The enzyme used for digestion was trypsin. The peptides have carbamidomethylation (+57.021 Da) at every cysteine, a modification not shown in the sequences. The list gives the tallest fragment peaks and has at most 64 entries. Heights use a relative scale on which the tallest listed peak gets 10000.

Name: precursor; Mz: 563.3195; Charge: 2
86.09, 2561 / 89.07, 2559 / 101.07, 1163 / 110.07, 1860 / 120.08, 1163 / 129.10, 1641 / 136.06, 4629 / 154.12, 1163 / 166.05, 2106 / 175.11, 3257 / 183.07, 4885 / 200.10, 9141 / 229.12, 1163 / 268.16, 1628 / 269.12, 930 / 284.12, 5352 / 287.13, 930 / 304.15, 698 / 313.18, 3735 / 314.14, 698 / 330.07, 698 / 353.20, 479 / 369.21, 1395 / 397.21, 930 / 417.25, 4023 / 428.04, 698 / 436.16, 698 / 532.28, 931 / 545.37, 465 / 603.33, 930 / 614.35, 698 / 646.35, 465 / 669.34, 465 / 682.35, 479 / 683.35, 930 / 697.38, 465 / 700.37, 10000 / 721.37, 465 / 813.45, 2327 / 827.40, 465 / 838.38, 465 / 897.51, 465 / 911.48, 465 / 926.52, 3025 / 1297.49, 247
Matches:
- AQILPADIER: 99%
Modified residues: none; Formula: C49H84N14O16; Share of listed intensity explained: 63%; Bond coverage: 8 of 9; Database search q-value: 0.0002; Neutral mass: 1124.624 Da
Ions assigned: {"y1": 175.11, "b2-NH3": 183.07, "b2": 200.10, "internal-DI": 229.12, "internal-PAD": 284.12, "y2-NH3": 287.13, "y2": 304.15, "b3": 313.18, "internal-LPAD": 397.21, "y3": 417.25, "y4": 532.28, "y5": 603.33, "y6-H2O": 682.35, "y6-NH3": 683.35, "y6": 700.37, "y7": 813.45, "y8": 926.52}